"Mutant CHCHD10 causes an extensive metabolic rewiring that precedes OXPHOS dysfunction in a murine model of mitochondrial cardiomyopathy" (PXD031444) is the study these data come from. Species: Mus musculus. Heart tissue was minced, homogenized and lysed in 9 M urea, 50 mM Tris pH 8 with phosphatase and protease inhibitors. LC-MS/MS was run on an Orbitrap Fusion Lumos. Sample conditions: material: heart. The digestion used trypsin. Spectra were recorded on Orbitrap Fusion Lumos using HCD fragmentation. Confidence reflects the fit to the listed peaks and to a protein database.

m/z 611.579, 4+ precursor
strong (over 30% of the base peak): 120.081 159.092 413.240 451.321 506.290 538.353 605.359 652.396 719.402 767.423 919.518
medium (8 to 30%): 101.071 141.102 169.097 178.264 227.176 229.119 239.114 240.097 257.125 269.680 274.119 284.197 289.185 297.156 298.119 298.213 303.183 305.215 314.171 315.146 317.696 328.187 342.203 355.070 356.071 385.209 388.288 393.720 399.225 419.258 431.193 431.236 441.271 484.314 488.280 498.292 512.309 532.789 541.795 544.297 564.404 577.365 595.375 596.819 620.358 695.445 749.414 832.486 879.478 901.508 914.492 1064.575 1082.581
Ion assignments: 451.321 = y1, 538.353 = y2, 269.680 = y2 2+, 595.375 = y3, 652.396 = y4, 767.423 = y5, 914.492 = y6, 1082.581 = y8, 541.795 = y8 2+, 419.258 = b1, 506.290 = b2, 605.359 = b3, 719.402 = b4, 832.486 = b5, 919.518 = b6, 289.185 = y3-H2O 2+, 317.696 = y4-H2O 2+, 749.414 = y5-H2O, 1064.575 = y8-H2O, 532.789 = y8-H2O 2+, 596.819 = y9-H2O 2+, 488.280 = b2-H2O, 901.508 = b6-H2O, 577.365 = a3, 141.102 = internal PA-CO, 169.097 = internal PA, 257.125 = internal QQ, 274.119 = internal SW, 297.156 = internal QPA, 315.146 = internal WQ, 431.193 = internal PAFD, 101.071 = immonium Q, 120.081 = immonium F, 159.092 = immonium W, 305.215 = intact tag
Putative peptide: [TMTpro]-NSVNLSWQQPAFDGGSK[TMTpro] - firm, 99%
Modified residues: a TMTpro tag on the N-terminus and a TMTpro tag on K17
Formula: C96[13C]14H169N25[15N]4O33
Calculated mass: 2442.2789 Da
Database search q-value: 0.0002
Protein: Titin (Ttn, A2ASS6)
Residues: 28571-28587
Protein's organism: Mus musculus
Measured neutral mass: 2442.287 Da
Order not shown by the fragments: W7-Q9, P10-A11